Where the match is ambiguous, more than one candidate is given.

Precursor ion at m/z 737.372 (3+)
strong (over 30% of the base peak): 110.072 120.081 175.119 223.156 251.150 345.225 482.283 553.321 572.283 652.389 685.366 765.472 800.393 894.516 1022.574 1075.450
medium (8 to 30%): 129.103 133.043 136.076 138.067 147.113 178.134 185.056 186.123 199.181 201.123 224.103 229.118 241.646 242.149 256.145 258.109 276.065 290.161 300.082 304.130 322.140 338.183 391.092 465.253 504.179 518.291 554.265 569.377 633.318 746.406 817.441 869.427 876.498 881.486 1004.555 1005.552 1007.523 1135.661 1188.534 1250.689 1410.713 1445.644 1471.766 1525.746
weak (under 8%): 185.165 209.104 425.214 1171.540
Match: HLSSFLDC(cam)DLQELVAHGLR
Conf.: very high, 99%
Modifications: carbamidomethylation on C8
Elemental formula: C96H152N28O30S
Cleavages seen: 16 of 18
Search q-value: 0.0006
Matched peaks: imm(H) at 110.07, y5+ at 553.32, b2+ at 251.15, y8+ at 894.52, y6+ at 652.39, b9+ at 1075.45, a2+ at 223.16, y7+ at 765.47, y9+ at 1022.57, b6+ at 685.37, y3+ at 345.23, b7+ at 800.39, imm(F) at 120.08, y4+ at 482.28, y1+ at 175.12, b5+ at 572.28, b10+ at 1188.53, internal DC(cam) at 276.07, y9-NH3+ at 1005.55, internal DC(cam)D at 391.09, y9-H2O+ at 1004.56, internal LQ at 242.15, y4++ at 241.65, internal QE at 258.11, internal SSF-H2O at 304.13, internal LS at 201.12, internal LD at 229.12, y13+ at 1525.75, imm(C(cam)) at 133.04, y11+ at 1250.69, y4-NH3+ at 465.25, y10+ at 1135.66, y8-H2O+ at 876.50, b3+ at 338.18, b12+ at 1445.64, y12+ at 1410.71, internal LDC(cam)D at 504.18, internal SSF at 322.14, b4+ at 425.21, internal AH at 209.10

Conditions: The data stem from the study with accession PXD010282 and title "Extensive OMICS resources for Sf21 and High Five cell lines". Species in the dataset: Spodoptera frugiperda and Trichoplusia ni. Conditions of this sample: strain: Sf21; material: cells; extract: tryptic peptides, high pH reversed-phase prefractionated; method: MaxQuant Andromeda peak list, HCD FTMS. Cleavage enzyme: trypsin. Note that fragments of known charge are reported as if singly charged.